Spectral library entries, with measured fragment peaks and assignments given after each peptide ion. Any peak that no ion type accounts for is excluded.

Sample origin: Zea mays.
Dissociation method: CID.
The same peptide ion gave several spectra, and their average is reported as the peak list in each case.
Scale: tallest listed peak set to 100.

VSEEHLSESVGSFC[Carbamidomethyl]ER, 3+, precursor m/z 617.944
464.182	11	y3
490.710	7	b9-H2O²⁺
499.718	10	b9²⁺
582.239	5	b5
611.252	18	y4
695.322	8	b6
698.284	23	y5
737.294	6	y6-H2O
755.303	100	y6
782.357	9	b7
833.351	6	y14²⁺
854.372	9	y7
867.862	6	y15-H2O²⁺
876.868	17	y15²⁺
893.387	5	b8-H2O
911.398	9	b8
941.400	6	y8
980.417	20	b9-H2O
998.426	29	b9
1079.484	5	b10-H2O
Certainty: 0.99

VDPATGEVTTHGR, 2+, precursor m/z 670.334
270.137	4	internal PAT
369.190	3	y3
385.163	2	internal DPAT
456.197	4	internal PATGE
470.239	12	y4
479.231	10	y9²⁺
484.236	5	b5
514.751	5	y10²⁺
563.276	100	y11²⁺
571.287	20	y5
612.284	6	y12-NH3²⁺
620.790	16	y12²⁺
661.319	5	parent-H2O²⁺
769.354	6	b8
799.397	11	y7
856.412	44	y8
939.451	4	y9-H2O
957.463	40	y9
1010.496	2	y10-H2O
1028.500	14	y10
1125.546	8	y11
Certainty: 0.99

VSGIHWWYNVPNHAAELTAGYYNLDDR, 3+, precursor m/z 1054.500
226.115	49	b3-H2O
244.124	27	b3
290.144	100	y2
349.156	38	internal PNH
395.198	27	internal SGIH
405.170	28	y3
420.196	32	internal PNHA
466.271	61	a5
474.222	34	internal YNVP
494.266	100	b5
518.253	27	y4
620.272	32	internal PNHAAE
680.341	68	b6
795.349	39	y6
831.390	34	b14²⁺
866.417	47	b7
867.416	52	b7 iso1
903.405	35	y16-NH3²⁺
931.428	28	b16²⁺
960.439	95	y17²⁺
1015.440	64	y8
1029.479	26	b8
1187.519	55	y10
1429.637	26	y12
Certainty: 0.99

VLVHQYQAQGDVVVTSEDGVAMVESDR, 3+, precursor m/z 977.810
377.171	18	y3
506.212	48	y4
605.280	37	y5
620.300	30	b11²⁺
620.800	33	b11²⁺ iso1
669.834	53	b12²⁺
698.296	22	y13²⁺
719.365	75	b13²⁺
736.319	59	y6
747.831	21	y14²⁺
768.901	63	b14²⁺
807.355	100	y7
819.426	38	b15²⁺
868.457	14	b7
906.423	19	y8
963.443	39	y9
971.794	15	parent-H2O³⁺
984.973	22	b18²⁺
1013.477	22	b19²⁺
1063.018	31	b20²⁺
1078.469	45	y10
1098.536	18	b21²⁺
1099.030	27	b21²⁺ iso1
1207.513	22	y11
1294.536	25	y12
1395.582	21	y13
1396.594	24	y13 iso1
Certainty: 0.99